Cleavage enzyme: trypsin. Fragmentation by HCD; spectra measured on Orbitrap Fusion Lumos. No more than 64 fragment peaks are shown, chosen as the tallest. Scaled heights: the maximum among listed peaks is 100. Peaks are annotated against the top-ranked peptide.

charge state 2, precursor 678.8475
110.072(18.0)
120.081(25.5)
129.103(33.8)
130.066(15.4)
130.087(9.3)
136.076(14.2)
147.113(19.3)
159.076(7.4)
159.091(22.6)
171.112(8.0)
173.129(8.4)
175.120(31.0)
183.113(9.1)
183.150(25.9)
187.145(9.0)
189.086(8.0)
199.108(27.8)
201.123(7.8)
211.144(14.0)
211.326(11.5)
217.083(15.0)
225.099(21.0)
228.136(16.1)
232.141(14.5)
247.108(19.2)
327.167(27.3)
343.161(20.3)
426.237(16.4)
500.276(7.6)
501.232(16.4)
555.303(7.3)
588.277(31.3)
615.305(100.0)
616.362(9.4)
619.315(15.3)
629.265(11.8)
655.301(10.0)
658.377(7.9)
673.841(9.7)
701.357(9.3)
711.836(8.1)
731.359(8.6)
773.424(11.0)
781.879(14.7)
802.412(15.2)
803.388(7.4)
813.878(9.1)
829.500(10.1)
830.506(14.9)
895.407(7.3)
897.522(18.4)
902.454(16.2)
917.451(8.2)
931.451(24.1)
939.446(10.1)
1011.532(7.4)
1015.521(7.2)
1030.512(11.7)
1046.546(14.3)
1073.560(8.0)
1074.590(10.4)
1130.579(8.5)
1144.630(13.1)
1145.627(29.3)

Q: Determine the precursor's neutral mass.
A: 1355.680 Da; that is (m/z − 1.00728) times 2.

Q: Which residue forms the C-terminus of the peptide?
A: That is arginine (R).

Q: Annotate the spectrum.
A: 171.11 (a2) | 175.12 (y1) | 199.11 (b2) | 232.14 (y2) | 327.17 (b3) | 426.24 (b4) | 588.28 (y6) | 701.36 (y7) | 802.41 (y8) | 931.45 (y9) | 1030.51 (y10)

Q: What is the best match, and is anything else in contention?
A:
  [Acetyl]-GVQVETISPGDGR: very high, 99%

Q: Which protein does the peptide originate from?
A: Peptidyl-prolyl cis-trans isomerase FKBP1A (FKBP1A, P62942), residues 2 to 14.

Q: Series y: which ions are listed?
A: y1, y2, y6, y7, y8, y9 and y10.